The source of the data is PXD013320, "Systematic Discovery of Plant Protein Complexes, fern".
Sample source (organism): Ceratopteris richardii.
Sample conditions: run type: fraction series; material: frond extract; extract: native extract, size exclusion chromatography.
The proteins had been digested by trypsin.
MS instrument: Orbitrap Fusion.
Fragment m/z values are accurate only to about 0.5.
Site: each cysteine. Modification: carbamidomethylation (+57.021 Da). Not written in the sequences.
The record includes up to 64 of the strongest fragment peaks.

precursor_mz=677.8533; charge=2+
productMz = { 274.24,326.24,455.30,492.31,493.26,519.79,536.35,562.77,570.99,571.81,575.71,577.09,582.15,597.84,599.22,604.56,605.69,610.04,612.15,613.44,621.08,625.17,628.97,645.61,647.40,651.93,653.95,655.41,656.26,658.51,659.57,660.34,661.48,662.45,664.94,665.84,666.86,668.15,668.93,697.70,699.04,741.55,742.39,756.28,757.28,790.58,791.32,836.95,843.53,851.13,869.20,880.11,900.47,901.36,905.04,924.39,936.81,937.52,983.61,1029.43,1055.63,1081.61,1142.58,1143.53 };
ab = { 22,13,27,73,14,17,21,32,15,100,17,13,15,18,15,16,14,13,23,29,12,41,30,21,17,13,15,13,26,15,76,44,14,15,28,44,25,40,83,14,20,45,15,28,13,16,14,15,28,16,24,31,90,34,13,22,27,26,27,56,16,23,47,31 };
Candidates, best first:
  LVLEGSGYFDVR [almost certain, 99%]
Chemical formula: C62H95N15O19 | Theoretical neutral mass: 1353.6929 Da | Cleavages seen: 8 of 11 | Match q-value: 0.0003 | Protein's organism: Ceratopteris richardii
Fragment matches: 274.24: y2 +VR, 536.35: y4 +FD, 756.28: y6 +GY, 843.53: y7 +S, 900.47: y8 +G, 1029.43: y9 +E, 1142.58: y10 +L, 571.81: y10²⁺, 326.24: b3 +LVL, 455.30: b4 +E, 599.22: b6 +GS, 656.26: b7 +G, 1081.61: b10 +YFD, 668.93: p-H2O²⁺, 757.28: y6 M+1, 901.36: y8 M+1, 1143.53: y10 M+1